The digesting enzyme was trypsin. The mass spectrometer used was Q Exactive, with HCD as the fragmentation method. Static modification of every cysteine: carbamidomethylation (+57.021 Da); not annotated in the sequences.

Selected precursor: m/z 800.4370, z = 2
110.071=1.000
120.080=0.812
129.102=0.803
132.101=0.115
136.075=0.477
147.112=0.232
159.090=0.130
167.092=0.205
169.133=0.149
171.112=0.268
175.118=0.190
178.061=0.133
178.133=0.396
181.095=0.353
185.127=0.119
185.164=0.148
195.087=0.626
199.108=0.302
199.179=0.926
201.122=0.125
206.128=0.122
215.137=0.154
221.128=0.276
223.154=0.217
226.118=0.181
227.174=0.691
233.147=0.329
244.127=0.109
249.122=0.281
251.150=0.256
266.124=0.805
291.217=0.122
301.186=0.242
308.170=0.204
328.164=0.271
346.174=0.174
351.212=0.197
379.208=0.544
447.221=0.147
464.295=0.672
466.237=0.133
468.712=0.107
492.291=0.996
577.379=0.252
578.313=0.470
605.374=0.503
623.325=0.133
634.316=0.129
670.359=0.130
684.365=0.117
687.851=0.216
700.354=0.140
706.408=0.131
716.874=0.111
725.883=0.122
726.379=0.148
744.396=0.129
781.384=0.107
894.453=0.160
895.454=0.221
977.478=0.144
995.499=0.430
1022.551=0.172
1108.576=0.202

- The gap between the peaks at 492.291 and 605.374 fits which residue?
  The spacing of 113.083 matches leucine or isoleucine (L/I), whose residue mass is 113.084.

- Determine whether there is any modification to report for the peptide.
  Modifications to report: none.

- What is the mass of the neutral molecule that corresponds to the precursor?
  1598.859 Da. Working: subtract the proton mass 1.00728 from the m/z, then multiply by 2.

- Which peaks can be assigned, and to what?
  y1 132.101; y2 233.147; y5 578.313; y6 706.408; y9 995.499; y10 1108.576; y11 2+ 623.325; b2 227.174; b5 492.291; b6 605.374; b9 894.453; b10 1022.551; b13 2+ 684.365; y2-H2O 215.137; y9-H2O 977.478; b14-H2O 2+ 725.883; b14-NH3 2+ 726.379; a2 199.179; a5 464.295; a6 577.379; int(GH-CO) 167.092; int(PT-CO) 171.112; int(PT-H2O) 181.095; int(LA) 185.127; int(GH) 195.087; int(PT) 199.108; int(IS) 201.122; int(TF-CO) 221.128; int(HI-CO) 223.154; int(DK) 244.127; int(TF) 249.122; int(HI) 251.150; int(AGH) 266.124; int(GHI) 308.170; int(PTF-H2O) 328.164; int(PTF) 346.174; int(LAGH) 379.208; int(PTFT) 447.221; immonium H 110.071; immonium F 120.080

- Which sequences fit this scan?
  LLAGHISSDKPTFTL
Match confidence: 0.99
Alternative assignments: none found

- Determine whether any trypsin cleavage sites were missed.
  The peptide contains none.